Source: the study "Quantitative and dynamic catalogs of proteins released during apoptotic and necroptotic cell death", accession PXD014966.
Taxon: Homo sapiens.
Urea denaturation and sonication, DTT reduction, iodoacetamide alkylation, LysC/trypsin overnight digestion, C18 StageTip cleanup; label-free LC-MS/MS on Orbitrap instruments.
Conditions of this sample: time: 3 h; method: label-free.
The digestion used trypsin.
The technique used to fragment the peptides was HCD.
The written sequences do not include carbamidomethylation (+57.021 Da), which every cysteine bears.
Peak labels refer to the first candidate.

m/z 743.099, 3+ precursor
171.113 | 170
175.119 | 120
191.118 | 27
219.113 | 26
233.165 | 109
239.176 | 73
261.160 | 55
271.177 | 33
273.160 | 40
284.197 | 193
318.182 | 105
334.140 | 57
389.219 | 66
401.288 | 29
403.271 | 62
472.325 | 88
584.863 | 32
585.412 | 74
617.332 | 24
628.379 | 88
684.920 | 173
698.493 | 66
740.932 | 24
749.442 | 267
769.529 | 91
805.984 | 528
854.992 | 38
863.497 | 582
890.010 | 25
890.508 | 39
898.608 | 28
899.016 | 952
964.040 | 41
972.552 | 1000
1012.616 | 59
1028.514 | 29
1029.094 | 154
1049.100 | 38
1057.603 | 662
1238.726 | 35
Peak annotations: 171.113: b2, 175.119: y1, 191.118: internal FA-CO, 219.113: internal FA, 233.165: internal LF-CO, 261.160: internal LF, 271.177: y2-NH3, 284.197: b3, 318.182: internal GLF, 334.140: internal FAD, 389.219: internal GLFA, 401.288: y3, 472.325: y4, 584.863: y10^2, 585.412: y5, 617.332: b6, 628.379: y11^2, 684.920: y12^2, 698.493: y6, 740.932: y13-NH3^2, 749.442: y13^2, 769.529: y7, 805.984: y14^2, 854.992: y15-NH3^2, 863.497: y15^2, 890.010: y16-H2O^2, 890.508: y16-NH3^2, 899.016: y16^2, 964.040: y17-NH3^2, 1012.616: y9, 1029.094: y18^2, 1057.603: y19^2, 1238.726: y11-NH3
Possible identities:
#1 IGLFADIELSRNEALIALLR - 99%
Mods: none
Formula: C101H171N27O29
Calculated mass: 2226.2736 Da
Share of listed intensity explained: 80%
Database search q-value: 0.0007
Protein match: Plastin-2 (LCP1, P13796)
Location: 234-253
Organism: Homo sapiens
Measured neutral mass: 2226.275 Da